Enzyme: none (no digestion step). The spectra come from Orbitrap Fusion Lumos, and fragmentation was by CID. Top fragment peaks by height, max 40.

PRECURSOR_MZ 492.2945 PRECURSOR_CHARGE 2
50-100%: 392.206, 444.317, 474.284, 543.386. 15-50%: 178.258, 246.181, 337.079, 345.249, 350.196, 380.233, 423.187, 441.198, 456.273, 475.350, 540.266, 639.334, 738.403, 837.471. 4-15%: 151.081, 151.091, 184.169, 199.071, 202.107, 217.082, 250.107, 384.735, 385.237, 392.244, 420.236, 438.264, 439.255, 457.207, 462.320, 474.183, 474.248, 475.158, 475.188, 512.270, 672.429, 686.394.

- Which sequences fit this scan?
  [-17.0265]-QISEVVVVK - high

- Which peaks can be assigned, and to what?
  y2 246.181 | y3 345.249 | y4 444.317 | y5 543.386 | y6 672.429 | y7++ 380.233 | b4 441.198 | b5 540.266 | b6 639.334 | b7 738.403 | b8 837.471 | b4-H2O 423.187 | a5 512.270 | SE-H2O internal 199.071 | SE internal 217.082

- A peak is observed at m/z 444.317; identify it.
  mz=444.317; ion=y4; description=the last 4 residues (VVVK), charge 1+

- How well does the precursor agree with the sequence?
  The computed m/z is 492.2922; the error is therefore +4.6 ppm.

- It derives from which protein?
  Cold-inducible RNA-binding protein (CIRBP, Q14011), residues 31 to 39.

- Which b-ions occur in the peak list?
  b4, b5, b6, b7 and b8.